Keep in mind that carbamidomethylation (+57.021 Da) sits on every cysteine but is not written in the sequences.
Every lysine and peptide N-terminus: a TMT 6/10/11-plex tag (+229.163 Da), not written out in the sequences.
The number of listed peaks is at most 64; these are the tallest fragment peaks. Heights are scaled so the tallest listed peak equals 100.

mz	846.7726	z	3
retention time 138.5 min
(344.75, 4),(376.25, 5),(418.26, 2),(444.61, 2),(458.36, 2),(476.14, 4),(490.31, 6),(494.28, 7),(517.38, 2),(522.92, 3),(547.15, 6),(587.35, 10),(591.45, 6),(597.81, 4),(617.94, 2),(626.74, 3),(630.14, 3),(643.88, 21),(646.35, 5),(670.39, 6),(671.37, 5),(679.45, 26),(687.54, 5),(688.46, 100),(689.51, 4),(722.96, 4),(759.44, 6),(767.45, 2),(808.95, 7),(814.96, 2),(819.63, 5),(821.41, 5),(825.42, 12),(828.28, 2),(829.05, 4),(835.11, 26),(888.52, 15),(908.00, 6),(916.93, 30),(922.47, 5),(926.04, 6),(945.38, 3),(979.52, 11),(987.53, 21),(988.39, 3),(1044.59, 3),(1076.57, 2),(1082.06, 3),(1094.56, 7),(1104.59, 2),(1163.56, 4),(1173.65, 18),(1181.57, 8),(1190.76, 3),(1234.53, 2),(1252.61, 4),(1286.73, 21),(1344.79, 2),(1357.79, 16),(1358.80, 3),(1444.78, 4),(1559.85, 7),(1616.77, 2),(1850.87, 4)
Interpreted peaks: 490.31: y2, 688.46: y4, 344.75: y4^2+, 418.26: y5^2+, 922.47: y6, 979.52: y7, 1094.56: y8, 1181.57: y9, 1252.61: y10, 626.74: y10^2+, 825.42: y14^2+, 517.38: b3, 646.35: b4, 759.44: b5, 888.52: b6, 987.53: b7, 1044.59: b8, 1173.65: b9, 587.35: b9^2+, 1286.73: b10, 643.88: b10^2+, 1357.79: b11, 679.45: b11^2+, 1444.78: b12, 722.96: b12^2+, 1559.85: b13, 1616.77: b14, 808.95: b14^2+, 1850.87: b16, 926.04: b16^2+, 1082.06: b19^2+, 1076.57: y8-H2O, 1163.56: y9-H2O, 617.94: y10-H2O^2+, 767.45: y13-H2O^2+, 916.93: b16-H2O^2+, 689.51: y4 13C, 988.39: b7 13C, 1358.80: b11 13C
Possible sequences:
- SSLELEVGEIASDGSM[+15.9949]PTNK (prob. 99%)
Chemical formula: C101[13C]8H182N24[15N]2O40S
Mass error: +0.9 ppm
Share of listed intensity explained: 77%
Bond coverage: 16 of 19
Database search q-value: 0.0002
Protein: Intermembrane lipid transfer protein VPS13C (VPS13C, Q709C8)

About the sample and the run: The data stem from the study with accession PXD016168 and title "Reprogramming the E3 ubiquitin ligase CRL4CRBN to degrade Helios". The analysed material came from Homo sapiens. Experimental condition: run type: fraction series; strain: Jurkat; material: cells; health: T-cell acute lymphoblastic leukemia cell line; time: 4 hours; tmt channels: vehicle (DMSO) x3, ALV1 1 µM, ALV2 1 µM; fraction: 7. The protein sample was treated with trypsin for digestion. Run on Orbitrap Fusion Lumos, fragmented with CID. Expect fragment mass errors of up to 0.5 m/z.